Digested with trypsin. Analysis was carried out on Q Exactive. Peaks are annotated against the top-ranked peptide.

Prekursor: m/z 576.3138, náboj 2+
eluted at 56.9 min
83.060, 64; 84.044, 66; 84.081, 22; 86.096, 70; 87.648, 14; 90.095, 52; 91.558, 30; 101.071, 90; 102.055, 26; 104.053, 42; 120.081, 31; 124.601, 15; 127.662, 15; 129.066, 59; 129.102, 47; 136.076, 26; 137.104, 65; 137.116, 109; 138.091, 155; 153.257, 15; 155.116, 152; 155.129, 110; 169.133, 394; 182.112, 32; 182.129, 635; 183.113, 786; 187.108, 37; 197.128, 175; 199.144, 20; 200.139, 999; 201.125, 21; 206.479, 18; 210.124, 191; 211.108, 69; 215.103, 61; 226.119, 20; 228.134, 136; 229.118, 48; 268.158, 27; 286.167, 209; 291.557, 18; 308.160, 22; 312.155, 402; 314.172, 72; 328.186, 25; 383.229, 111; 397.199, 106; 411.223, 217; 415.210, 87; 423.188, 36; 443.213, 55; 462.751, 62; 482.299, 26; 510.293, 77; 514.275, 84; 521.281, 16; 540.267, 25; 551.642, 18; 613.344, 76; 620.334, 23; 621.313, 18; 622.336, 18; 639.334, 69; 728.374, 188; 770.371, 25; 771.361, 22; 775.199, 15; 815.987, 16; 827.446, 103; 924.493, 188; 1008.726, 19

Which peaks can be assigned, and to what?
[(155.129, "y1 +K[Label:13C(6)15N(2)]"), (286.167, "y2 +M"), (415.210, "y3 +E"), (514.275, "y4 +V"), (613.344, "y5 +V"), (728.374, "y6 +D"), (827.446, "y7 +V"), (924.493, "y8 +P"), (462.751, "y8^2"), (228.134, "b2 +QV"), (137.116, "y1-18"), (268.158, "y2-18"), (397.199, "y3-18"), (210.124, "b2-18"), (211.108, "b2-17"), (308.160, "b3-17"), (620.334, "b6-18"), (101.071, "a1"), (200.139, "a2"), (312.155, "internal PVD"), (314.172, "internal VDV"), (328.186, "internal VVE"), (411.223, "internal VPVD"), (443.213, "internal DVVE"), (510.293, "internal PVDVV"), (639.334, "internal PVDVVE"), (84.044, "imm(E-18)"), (102.055, "imm(E)"), (104.053, "imm(M)")]

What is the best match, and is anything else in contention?
QVPVDVVEMK[Label:13C(6)15N(2)] [high]

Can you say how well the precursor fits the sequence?
The computed m/z is 576.3146; the error is therefore -1.5 ppm.

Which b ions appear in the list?
b2.